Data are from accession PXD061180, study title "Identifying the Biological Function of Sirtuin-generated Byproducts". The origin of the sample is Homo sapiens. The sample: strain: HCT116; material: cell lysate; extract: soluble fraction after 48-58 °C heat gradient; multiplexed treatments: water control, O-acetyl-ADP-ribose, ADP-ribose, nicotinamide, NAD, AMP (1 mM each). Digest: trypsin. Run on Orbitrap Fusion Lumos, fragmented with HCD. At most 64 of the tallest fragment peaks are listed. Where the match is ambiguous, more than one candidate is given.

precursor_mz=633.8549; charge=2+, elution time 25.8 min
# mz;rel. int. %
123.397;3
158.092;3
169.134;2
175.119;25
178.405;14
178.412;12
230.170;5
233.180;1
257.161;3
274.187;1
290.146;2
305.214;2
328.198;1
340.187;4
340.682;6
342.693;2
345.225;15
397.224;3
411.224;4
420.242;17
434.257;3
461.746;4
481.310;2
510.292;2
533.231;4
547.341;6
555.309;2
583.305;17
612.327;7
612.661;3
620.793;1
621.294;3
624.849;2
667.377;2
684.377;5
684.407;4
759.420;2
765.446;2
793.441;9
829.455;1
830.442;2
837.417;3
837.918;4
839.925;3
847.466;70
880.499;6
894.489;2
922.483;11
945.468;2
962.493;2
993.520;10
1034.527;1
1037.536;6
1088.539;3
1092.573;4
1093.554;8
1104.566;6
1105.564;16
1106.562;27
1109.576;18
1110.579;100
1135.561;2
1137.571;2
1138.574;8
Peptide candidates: {"(tmtpro)-DYPLEAVR": 0.99}
Monoisotopic mass: 1265.6940 Da
Precursor mass error: +1.0 ppm
Matched intensity: 40%
Backbone bonds with an ion: 6 of 7
From protein: Pyruvate kinase PKM (PKM, P14618)
Position in protein: 369-376
Taxon: Homo sapiens
Measured neutral mass: 1265.695 Da
Annotated peaks:
y1-17	158.092
y1	175.119
y2-17	257.161
y2	274.187
cleaved tag	305.214
y3-17	328.198
int PLE	340.187
y3	345.225
int PLEA	411.224
b1	420.242
int PLEAV	510.292
a2	555.309
b2	583.305
p-18^2	624.849
y6-17	667.377
y6	684.407
a4	765.446
b4	793.441
y7-18	829.455
y7-17	830.442
y7	847.466
a5	894.489
b5	922.483
b6	993.520